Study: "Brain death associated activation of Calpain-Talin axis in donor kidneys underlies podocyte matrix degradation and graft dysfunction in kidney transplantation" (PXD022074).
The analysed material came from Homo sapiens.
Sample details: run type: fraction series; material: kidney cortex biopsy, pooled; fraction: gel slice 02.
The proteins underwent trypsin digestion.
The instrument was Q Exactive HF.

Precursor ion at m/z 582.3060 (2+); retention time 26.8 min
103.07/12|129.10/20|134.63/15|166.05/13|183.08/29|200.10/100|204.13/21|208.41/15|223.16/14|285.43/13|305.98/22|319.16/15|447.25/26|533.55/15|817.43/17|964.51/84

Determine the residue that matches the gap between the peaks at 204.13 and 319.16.
The match is aspartate (D): gap 115.03, residue mass 115.03.

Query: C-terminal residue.
Lysine [K].

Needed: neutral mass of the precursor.
The expression (m/z − 1.00728) × 2 evaluates to 1162.597 Da.

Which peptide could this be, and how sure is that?
1) AQFEQLKDGK - 99%

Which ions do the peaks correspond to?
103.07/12 ?|129.10/20 y1-H2O|134.63/15 ?|166.05/13 ?|183.08/29 b2-NH3|200.10/100 b2|204.13/21 y2|208.41/15 ?|223.16/14 ?|285.43/13 ?|305.98/22 ?|319.16/15 y3|447.25/26 y4|533.55/15 ?|817.43/17 y7|964.51/84 y8

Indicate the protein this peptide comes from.
Plectin (PLEC, Q15149), residues 3463 to 3472.

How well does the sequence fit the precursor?
theoretical_mz=582.3064; error=-0.7 ppm.

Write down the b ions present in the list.
b2.

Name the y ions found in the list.
y2, y3, y4, y7 and y8.